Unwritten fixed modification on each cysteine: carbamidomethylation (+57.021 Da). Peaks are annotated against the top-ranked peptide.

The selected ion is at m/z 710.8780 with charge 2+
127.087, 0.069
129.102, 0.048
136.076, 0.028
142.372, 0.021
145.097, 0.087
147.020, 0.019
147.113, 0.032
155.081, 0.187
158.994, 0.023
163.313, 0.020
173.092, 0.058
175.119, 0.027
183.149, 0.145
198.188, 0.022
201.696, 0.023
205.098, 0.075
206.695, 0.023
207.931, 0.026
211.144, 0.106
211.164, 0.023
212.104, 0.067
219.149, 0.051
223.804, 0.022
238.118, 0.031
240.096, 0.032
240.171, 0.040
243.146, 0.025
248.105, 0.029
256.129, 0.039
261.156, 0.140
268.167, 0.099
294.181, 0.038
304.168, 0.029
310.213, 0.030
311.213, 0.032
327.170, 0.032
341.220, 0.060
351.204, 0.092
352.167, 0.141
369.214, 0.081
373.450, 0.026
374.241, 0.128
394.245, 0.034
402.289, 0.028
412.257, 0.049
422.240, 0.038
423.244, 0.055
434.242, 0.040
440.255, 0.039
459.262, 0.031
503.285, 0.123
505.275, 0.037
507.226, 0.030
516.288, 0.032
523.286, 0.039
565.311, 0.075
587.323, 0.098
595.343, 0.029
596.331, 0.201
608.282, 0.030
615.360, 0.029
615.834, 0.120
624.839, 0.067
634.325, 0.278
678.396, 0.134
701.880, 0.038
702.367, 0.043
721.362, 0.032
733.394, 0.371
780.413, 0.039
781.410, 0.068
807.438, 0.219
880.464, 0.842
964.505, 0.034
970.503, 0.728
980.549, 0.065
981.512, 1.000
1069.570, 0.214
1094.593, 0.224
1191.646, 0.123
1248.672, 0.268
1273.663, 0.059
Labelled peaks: 129.102 y1-H2O, 145.097 a2, 147.113 y1, 155.081 b2-H2O, 173.092 b2, 183.149 internal PL-CO, 211.144 internal PL, 212.104 b3-H2O, 238.118 internal TGP-H2O, 243.146 y2-H2O, 256.129 internal TGP, 261.156 y2, 268.167 internal GPL, 327.170 b4, 369.214 internal TGPL, 374.241 y3, 412.257 a5, 422.240 b5-H2O, 440.255 b5, 459.262 internal PLTF, 503.285 y4, 507.226 internal FVMQ(deam), 523.286 b6-H2O, 587.323 y10-H2O++, 596.331 y10++, 615.834 y11-H2O++, 624.839 y11++, 634.325 y5, 701.880 precursor-H2O++, 702.367 precursor-NH3++, 733.394 y6, 880.464 y7, 981.512 y8, 1094.593 y9, 1191.646 y10, 1248.672 y11
First choice: ATGPLTFVMQ(deam)LNK (0.99)
Modifications: deamidation on Q10 | Chemical formula: C64H105N15O19S | Calculated mass: 1419.7432 Da | Source protein: Oligopeptide-binding protein AppA (appA1, A0A0D8FR19) | Protein positions: 165-177 | Observed mass: 1419.741 Da | Order not shown by the fragments: A1-T2

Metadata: Species sampled: Ferrimicrobium acidiphilum DSM 19497. Sample conditions: strain: DSM 19497; material: cells. Proteins were digested with trypsin. MS2 spectra: HCD, acquired on Orbitrap Fusion.